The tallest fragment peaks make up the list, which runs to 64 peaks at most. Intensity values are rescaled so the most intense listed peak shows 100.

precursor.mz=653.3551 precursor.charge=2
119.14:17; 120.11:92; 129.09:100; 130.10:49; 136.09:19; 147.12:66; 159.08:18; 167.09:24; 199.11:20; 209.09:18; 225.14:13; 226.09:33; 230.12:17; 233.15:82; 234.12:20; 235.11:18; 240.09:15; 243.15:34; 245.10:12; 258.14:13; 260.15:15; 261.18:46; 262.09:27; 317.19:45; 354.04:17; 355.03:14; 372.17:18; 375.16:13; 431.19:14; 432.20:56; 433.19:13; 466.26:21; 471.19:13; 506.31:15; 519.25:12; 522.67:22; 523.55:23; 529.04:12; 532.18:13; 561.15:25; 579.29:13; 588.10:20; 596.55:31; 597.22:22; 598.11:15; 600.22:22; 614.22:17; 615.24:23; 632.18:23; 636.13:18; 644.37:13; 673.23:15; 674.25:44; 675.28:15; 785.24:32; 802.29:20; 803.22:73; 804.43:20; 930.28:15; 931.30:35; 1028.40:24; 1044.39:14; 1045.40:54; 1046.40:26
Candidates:
1) IFNKEIEN(+0.98)GIK (near certain)
Modified residues: deamidation on N8
Molecular formula: C59H96N14O19
Monoisotopic mass: 1304.6976 Da
Explained intensity: 56%
Observed mass: 1304.696 Da
Order not fixed by the main ion series: none
Peak identities:
119.14:17 <unknown>; 120.11:92 <Imm-F>; 129.09:100 <y1-H2O>; 130.10:49 <unknown>; 136.09:19 <unknown>; 147.12:66 <y1>; 159.08:18 <unknown>; 167.09:24 <unknown>; 199.11:20 <unknown>; 209.09:18 <unknown>; 225.14:13 <unknown>; 226.09:33 <unknown>; 230.12:17 <unknown>; 233.15:82 <a2>; 234.12:20 <unknown>; 235.11:18 <unknown>; 240.09:15 <unknown>; 243.15:34 <b2-H2O or y2-NH3>; 245.10:12 <unknown>; 258.14:13 <unknown>; 260.15:15 <y2>; 261.18:46 <b2>; 262.09:27 <unknown>; 317.19:45 <y3>; 354.04:17 <unknown>; 355.03:14 <unknown>; 372.17:18 <unknown>; 375.16:13 <b3>; 431.19:14 <unknown>; 432.20:56 <y4>; 433.19:13 <y4 13C>; 466.26:21 <y8++>; 471.19:13 <unknown>; 506.31:15 <unknown>; 519.25:12 <unknown>; 522.67:22 <unknown>; 523.55:23 <unknown>; 529.04:12 <unknown>; 532.18:13 <unknown>; 561.15:25 <y5>; 579.29:13 <unknown>; 588.10:20 <unknown>; 596.55:31 <y10++>; 597.22:22 <unknown>; 598.11:15 <unknown>; 600.22:22 <unknown>; 614.22:17 <b5-H2O>; 615.24:23 <b5-NH3>; 632.18:23 <b5>; 636.13:18 <unknown>; 644.37:13 <precursor-H2O++>; 673.23:15 <unknown>; 674.25:44 <y6>; 675.28:15 <y6 13C>; 785.24:32 <unknown>; 802.29:20 <unknown>; 803.22:73 <y7>; 804.43:20 <unknown>; 930.28:15 <unknown>; 931.30:35 <y8>; 1028.40:24 <b9-H2O or y9-NH3>; 1044.39:14 <unknown>; 1045.40:54 <y9>; 1046.40:26 <unknown>

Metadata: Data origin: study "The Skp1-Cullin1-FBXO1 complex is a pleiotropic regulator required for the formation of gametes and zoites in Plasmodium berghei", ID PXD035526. Sample from Plasmodium berghei anka. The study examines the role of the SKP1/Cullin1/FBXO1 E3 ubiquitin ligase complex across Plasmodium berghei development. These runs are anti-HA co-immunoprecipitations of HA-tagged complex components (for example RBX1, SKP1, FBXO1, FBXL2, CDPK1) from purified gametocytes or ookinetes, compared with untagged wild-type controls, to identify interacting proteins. Experimental condition: strain: ANKA; extract: anti-HA co-immunoprecipitation. Expect fragment mass errors of up to 0.5 m/z.